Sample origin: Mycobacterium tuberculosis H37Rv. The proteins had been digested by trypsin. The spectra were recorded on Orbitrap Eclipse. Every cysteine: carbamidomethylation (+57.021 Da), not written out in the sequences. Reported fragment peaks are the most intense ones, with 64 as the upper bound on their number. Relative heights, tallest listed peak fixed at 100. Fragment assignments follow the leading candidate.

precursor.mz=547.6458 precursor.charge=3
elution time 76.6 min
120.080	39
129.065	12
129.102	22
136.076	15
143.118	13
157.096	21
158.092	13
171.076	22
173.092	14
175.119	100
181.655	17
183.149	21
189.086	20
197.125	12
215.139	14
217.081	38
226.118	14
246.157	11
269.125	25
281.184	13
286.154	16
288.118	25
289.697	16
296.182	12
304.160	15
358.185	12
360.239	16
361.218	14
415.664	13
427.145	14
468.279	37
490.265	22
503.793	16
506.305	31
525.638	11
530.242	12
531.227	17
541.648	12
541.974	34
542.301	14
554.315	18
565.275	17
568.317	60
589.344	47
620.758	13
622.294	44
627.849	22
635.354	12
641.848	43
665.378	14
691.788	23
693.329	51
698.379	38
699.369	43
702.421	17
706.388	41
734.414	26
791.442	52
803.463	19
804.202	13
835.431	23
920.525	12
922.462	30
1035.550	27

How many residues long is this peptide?
14 residues in total.

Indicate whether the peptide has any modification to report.
Negative.

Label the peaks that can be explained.
175.119 y1 +R | 246.157 y2 +A | 506.305 y4 +FL | 635.354 y5 +E | 706.388 y6 +A | 835.431 y7 +E | 922.462 y8 +S | 1035.550 y9 +L | 360.239 b6^2 | 468.279 b8^2 +SE | 503.793 b9^2 +A | 568.317 b10^2 +E | 641.848 b11^2 +F | 698.379 b12^2 +L | 158.092 y1-17 | 734.414 y13-17^2 | 296.182 b2-17 | 197.125 b3-17^2 | 541.648 parent-18^3 | 541.974 parent-17^3 | 189.086 int(SE-28) | 217.081 int(SE) | 288.118 int(SEA) | 120.080 immonium F

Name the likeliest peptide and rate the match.
RRPPVLSEAEFLAR (near certain)

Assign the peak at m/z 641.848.
Peak at m/z 641.848, assigned b11^2: the first 11 residues (RRPPVLSEAEF), charge 2+.

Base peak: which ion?
The signal at m/z 175.119 corresponds to y1, namely the last residue (R), charge 1+.

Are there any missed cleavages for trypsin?
The number of missed sites is 1: after R1.

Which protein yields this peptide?
Ribonuclease E (rne, P71905), residues 312 to 325.